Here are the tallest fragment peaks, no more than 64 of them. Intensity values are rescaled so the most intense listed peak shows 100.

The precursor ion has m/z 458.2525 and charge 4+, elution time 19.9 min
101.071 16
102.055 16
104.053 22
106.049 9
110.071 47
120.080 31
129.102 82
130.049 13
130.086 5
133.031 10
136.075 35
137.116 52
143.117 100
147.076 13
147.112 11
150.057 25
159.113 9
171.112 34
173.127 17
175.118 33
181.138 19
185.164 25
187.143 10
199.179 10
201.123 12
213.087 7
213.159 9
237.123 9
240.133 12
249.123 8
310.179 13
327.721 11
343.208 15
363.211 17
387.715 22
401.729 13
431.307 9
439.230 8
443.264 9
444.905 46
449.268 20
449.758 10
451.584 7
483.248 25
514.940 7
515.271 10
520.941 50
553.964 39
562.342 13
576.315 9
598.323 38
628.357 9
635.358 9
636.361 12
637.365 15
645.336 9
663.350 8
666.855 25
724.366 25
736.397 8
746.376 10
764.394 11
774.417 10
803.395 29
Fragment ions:
104.053 imm M
110.071 imm H
143.117 a2
171.112 b2
175.118 y1
185.164 LV-CO internal
213.087 PD internal
213.159 LV internal
387.715 y6(2+)
431.307 y3
444.905 y11(3+)
483.248 y12(3+)
520.941 y13(3+)
553.964 y14(3+)
562.342 y4
598.323 y10(2+)
666.855 y11(2+)
724.366 y12(2+)
764.394 b14(2+)
774.417 y6
Assignment: GLVLDHGARHPDMKKR 99%
Modified residues: none
Molecular formula: C78H132N28O21S
Calculated mass: 1828.9843 Da
Mass error: -1.8 ppm
Matched intensity: 46%
Bond coverage: 10 of 15
Precursor neutral mass: 1828.981 Da
Residues the ladder does not order: G1-L2, G7-H10, P11-D12

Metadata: The material is from Homo sapiens. Conditions of this sample: material: cell lysate; method: SILAC, Q Exactive; silac pair: MCF-10A vs MCF-7. Proteolysis: trypsin. Fragmented by HCD.